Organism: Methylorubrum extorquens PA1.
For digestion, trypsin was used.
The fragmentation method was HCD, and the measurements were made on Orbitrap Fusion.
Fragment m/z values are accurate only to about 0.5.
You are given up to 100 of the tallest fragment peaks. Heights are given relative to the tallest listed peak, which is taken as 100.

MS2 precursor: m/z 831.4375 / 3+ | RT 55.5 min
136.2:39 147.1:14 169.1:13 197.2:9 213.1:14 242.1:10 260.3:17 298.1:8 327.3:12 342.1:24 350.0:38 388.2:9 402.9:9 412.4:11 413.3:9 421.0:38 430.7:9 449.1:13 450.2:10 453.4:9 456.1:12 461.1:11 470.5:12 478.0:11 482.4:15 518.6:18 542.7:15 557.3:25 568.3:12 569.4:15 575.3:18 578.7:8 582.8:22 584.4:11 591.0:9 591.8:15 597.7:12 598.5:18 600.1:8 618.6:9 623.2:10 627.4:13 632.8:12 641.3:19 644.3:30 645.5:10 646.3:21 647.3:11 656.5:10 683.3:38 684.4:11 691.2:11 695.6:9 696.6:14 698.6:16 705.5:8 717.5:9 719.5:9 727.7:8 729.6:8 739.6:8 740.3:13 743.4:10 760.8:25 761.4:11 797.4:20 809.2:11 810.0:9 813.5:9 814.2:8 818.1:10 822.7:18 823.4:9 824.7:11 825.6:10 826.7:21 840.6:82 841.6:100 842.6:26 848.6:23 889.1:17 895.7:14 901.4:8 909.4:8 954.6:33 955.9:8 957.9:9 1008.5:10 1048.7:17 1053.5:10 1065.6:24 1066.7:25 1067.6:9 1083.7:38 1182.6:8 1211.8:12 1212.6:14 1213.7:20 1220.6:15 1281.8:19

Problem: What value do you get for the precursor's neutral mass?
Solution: A neutral mass of 2491.291 Da follows from (m/z − 1.00728) × 3.

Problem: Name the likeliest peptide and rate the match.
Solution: GRLEQVGTPDEVQENPVSPTVLK
P(correct): 0.99

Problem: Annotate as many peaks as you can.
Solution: y1 at 147.1 | b2-NH3 at 197.2 | y2 at 260.3 | b3 at 327.3 | y8++ at 421.0 | y9++ at 478.0 | y5 at 557.3 | b5 at 584.4 | b11++ at 591.8 | y6-NH3 at 627.4 | b12++ at 641.3 | y6 at 644.3 | y6 M+1 at 645.5 | b6 at 683.3 | b6 M+1 at 684.4 | b13++ at 705.5 | a8 at 813.5 | y15++ at 826.7 | y8 at 840.6 | b8 at 841.6 | b8 M+1 at 842.6 | y9 at 954.6 | b10 at 1053.5 | y10-H2O at 1065.6 | y10-NH3 at 1066.7 | y10 at 1083.7 | b11 at 1182.6 | b12 at 1281.8

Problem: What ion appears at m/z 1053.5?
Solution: You are looking at b10 at m/z 1053.5, which corresponds to the first 10 residues (GRLEQVGTPD), charge 1+.